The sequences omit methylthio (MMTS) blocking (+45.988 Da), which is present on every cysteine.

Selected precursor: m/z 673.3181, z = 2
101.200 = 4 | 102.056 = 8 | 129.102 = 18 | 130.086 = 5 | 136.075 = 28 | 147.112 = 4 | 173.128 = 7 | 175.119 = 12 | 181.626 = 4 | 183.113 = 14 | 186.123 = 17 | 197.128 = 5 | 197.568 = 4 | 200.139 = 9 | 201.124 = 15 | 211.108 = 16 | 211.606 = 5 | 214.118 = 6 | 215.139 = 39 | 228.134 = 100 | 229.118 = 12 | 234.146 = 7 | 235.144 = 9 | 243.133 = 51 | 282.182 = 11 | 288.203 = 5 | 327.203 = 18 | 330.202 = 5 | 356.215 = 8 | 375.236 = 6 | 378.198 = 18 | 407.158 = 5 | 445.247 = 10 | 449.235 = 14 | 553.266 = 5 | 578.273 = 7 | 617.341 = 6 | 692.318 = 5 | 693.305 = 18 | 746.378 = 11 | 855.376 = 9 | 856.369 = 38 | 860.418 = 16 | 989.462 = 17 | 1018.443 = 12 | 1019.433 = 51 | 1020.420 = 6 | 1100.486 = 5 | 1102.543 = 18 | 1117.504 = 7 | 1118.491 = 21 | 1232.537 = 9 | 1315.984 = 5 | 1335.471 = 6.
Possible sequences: {"INVYYN[Deamidated]EASGSK": "secure, 98%"}
Formula: C59H88N14O22
Monoisotopic mass: 1344.6198 Da
Explained intensity: 54%
Backbone bonds with an ion: 10 of 11
Residues whose order the peaks leave open: S9-G10
Identified fragments:
101.200 = 4 "none" | 102.056 = 8 "E immonium" | 129.102 = 18 "y1-H2O" | 130.086 = 5 "y1-NH3" | 136.075 = 28 "Y immonium" | 147.112 = 4 "y1" | 173.128 = 7 "none" | 175.119 = 12 "none" | 181.626 = 4 "none" | 183.113 = 14 "none" | 186.123 = 17 "internal NV-CO" | 197.128 = 5 "none" | 197.568 = 4 "none" | 200.139 = 9 "a2" | 201.124 = 15 "none" | 211.108 = 16 "b2-NH3" | 211.606 = 5 "none" | 214.118 = 6 "internal NV" | 215.139 = 39 "none" | 228.134 = 100 "b2" | 229.118 = 12 "none" | 234.146 = 7 "y2" | 235.144 = 9 "none" | 243.133 = 51 "none" | 282.182 = 11 "none" | 288.203 = 5 "none" | 327.203 = 18 "b3" | 330.202 = 5 "none" | 356.215 = 8 "none" | 375.236 = 6 "none" | 378.198 = 18 "y4" | 407.158 = 5 "none" | 445.247 = 10 "none" | 449.235 = 14 "y5" | 553.266 = 5 "none" | 578.273 = 7 "y6" | 617.341 = 6 "none" | 692.318 = 5 "none" | 693.305 = 18 "y7" | 746.378 = 11 "none" | 855.376 = 9 "none" | 856.369 = 38 "y8" | 860.418 = 16 "none" | 989.462 = 17 "none" | 1018.443 = 12 "none" | 1019.433 = 51 "y9" | 1020.420 = 6 "none" | 1100.486 = 5 "y10-H2O" | 1102.543 = 18 "none" | 1117.504 = 7 "none" | 1118.491 = 21 "y10" | 1232.537 = 9 "y11" | 1315.984 = 5 "none" | 1335.471 = 6 "none".

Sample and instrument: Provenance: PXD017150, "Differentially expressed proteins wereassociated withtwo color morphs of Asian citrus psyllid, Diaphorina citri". The sample comes from Diaphorina citri. Digestion of the proteins employed trypsin. Instrument | Q Exactive.